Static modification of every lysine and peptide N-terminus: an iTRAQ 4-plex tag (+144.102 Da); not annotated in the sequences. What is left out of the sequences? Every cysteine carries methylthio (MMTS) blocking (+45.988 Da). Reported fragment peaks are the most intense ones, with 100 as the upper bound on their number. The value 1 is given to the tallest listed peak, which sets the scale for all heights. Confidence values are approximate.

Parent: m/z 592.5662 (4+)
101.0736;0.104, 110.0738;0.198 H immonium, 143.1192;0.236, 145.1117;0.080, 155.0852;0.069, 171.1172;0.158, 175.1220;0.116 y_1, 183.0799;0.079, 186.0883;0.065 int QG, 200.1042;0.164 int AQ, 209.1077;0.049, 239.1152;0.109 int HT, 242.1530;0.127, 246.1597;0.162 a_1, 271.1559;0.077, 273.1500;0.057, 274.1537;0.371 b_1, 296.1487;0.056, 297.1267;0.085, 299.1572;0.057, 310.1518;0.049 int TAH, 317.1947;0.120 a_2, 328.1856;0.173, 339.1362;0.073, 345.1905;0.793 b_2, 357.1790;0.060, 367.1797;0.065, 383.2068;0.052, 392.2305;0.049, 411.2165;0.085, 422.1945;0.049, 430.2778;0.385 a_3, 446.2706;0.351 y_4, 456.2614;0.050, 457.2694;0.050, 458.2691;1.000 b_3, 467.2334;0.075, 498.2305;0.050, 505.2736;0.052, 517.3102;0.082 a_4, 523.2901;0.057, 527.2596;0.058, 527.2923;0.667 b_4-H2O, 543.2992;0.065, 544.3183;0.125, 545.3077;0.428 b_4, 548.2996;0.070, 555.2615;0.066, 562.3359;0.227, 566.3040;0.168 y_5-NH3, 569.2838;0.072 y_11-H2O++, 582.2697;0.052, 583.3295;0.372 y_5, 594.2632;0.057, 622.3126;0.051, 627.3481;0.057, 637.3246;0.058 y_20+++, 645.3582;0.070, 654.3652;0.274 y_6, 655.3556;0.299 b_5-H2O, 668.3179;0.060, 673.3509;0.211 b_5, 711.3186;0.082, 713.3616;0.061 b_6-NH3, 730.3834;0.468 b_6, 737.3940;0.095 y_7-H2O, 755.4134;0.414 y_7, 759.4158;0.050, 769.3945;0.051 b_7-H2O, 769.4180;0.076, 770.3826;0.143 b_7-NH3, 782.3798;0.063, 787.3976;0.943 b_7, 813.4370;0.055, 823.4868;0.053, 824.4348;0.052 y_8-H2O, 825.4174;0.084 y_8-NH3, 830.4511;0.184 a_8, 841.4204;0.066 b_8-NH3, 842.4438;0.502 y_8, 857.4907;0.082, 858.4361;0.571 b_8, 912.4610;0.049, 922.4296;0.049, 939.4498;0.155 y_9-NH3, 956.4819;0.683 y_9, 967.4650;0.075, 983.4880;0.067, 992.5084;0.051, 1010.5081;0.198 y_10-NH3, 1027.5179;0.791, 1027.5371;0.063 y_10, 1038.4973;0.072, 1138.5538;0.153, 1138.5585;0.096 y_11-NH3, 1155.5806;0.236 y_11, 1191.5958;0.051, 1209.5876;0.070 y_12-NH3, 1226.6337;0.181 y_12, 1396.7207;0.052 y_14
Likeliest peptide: EALSQGGAIGLAQANSTAHTGIR
Certainty: firm, 99%
Calculated monoisotopic mass: 2366.2424 Da
Error: -2.8 ppm
Explained intensity: 71%
Cleavages seen: 19 of 22
Order taken from the database: G10-L11, T20-I22

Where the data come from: The material is from Acidithiobacillus ferrooxidans ATCC 53993. Cells washed, sonicated; proteins precipitated, reduced (TCEP), alkylated (MMTS), trypsin-digested, iTRAQ 4-plex labelled (114 control, 115 adapted 100 mM CdSO4, 116 75 mM CdSO4 shock), pooled; nanoLC C18 250 min gradient, TripleTOF 5600 IDA. Digested with trypsin. Instrument used: TripleTOF 5600.